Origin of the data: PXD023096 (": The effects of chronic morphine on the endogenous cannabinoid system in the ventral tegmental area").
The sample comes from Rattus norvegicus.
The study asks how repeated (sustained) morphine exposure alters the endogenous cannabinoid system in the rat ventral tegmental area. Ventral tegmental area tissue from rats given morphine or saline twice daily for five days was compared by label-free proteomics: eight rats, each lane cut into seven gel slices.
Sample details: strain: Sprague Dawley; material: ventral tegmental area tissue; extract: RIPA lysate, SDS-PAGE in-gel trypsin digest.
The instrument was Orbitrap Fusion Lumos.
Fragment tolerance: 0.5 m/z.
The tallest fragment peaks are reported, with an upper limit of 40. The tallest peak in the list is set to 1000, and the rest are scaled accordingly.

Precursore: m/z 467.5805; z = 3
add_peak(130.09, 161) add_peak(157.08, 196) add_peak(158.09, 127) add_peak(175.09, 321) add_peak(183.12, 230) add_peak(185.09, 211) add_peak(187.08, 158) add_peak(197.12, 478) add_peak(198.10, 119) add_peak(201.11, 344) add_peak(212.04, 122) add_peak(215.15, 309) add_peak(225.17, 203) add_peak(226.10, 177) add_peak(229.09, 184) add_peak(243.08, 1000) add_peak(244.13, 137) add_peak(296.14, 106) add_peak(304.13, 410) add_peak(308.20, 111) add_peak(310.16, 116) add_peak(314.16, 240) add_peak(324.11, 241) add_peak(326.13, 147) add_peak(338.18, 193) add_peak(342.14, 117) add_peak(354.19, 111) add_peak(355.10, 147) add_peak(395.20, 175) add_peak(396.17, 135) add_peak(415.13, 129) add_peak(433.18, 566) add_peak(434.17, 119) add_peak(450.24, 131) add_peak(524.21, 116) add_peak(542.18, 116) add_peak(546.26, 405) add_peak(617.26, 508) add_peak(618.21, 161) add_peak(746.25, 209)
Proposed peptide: (ac)-ELKELALEEER (confidence 0.70) / ELK(ac)ELALEEER (confidence 0.30)
Positional isomers that this scan does not fully resolve.
Organism: Rattus norvegicus; Neutral mass: 1399.720 Da
Peak identities (first sequence):
m/z 157.08: y1-18
m/z 175.09: y1
m/z 304.13: y2
m/z 338.18: y5^2
m/z 395.20: b3-18
m/z 415.13: y3-18
m/z 433.18: y3
m/z 434.17: y3 M+1
m/z 524.21: b4-18
m/z 542.18: b4
m/z 746.25: y6